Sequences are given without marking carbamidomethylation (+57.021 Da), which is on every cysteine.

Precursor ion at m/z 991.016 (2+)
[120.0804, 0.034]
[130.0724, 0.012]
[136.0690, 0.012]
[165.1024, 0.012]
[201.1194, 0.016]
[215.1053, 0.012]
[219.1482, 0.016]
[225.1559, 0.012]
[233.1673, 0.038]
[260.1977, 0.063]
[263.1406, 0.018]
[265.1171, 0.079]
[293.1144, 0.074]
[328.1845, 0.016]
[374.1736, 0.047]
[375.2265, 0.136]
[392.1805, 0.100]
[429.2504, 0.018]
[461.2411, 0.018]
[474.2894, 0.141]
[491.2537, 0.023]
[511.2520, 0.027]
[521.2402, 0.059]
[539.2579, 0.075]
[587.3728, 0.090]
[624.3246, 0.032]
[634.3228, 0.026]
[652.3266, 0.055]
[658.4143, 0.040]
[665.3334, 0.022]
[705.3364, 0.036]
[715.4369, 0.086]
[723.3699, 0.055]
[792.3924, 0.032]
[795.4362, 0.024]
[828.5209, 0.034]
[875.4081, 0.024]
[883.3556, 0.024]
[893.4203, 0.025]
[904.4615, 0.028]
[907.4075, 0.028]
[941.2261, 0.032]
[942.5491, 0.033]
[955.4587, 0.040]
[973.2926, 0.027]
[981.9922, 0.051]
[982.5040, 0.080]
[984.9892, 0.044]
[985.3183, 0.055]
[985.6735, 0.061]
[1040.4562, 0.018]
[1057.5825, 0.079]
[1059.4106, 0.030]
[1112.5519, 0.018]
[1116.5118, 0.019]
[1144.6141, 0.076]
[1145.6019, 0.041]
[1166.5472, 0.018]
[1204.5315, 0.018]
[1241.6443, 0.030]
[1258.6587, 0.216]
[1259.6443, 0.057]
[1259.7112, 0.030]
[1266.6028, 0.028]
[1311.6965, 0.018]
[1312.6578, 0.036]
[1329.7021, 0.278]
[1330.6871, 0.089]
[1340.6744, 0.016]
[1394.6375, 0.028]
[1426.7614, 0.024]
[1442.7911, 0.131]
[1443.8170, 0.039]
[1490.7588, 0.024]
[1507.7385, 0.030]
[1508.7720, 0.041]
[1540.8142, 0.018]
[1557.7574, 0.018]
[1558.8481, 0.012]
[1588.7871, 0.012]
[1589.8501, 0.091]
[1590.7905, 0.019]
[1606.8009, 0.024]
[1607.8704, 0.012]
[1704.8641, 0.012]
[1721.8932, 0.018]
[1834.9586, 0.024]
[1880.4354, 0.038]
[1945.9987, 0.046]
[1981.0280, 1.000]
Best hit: EYVFIANSDNLGAIVDLK
Confidence in the match: 0.99
PTMs: none
Elemental formula: C90H141N21O29
Intensity explained: 72%
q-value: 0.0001
Neutral mass: 1980.017 Da
Order not shown by the fragments: E1-Y2
Peaks accounted for: 120.0804 immonium F; 260.1977 y2; 263.1406 internal YV; 265.1171 a2; 293.1144 b2; 328.1845 internal IVD; 374.1736 b3-H2O; 375.2265 y3; 392.1805 b3; 474.2894 y4; 511.2520 a4; 521.2402 b4-H2O; 539.2579 b4; 587.3728 y5; 634.3228 b5-H2O; 652.3266 b5; 658.4143 y6; 715.4369 y7; 723.3699 b6; 795.4362 y15(2+); 828.5209 y8; 907.4075 b8-NH3; 942.5491 y9; 982.5040 parent-NH3(2+); 1057.5825 y10; 1144.6141 y11; 1241.6443 y12-NH3; 1258.6587 y12; 1266.6028 b11; 1311.6965 y13-H2O; 1312.6578 y13-NH3; 1329.7021 y13; 1394.6375 b13; 1442.7911 y14; 1507.7385 b14; 1588.7871 b15-H2O; 1589.8501 y15; 1606.8009 b15; 1834.9586 b17; 1981.0280 parent

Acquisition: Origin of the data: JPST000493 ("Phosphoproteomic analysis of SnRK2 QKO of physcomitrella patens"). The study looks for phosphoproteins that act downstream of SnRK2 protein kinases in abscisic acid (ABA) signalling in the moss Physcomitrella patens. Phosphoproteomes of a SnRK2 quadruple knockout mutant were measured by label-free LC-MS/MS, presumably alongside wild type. Experimental condition: organism: Physcomitrella patens. The protein sample was treated with trypsin for digestion. The spectra were recorded on TripleTOF 5600.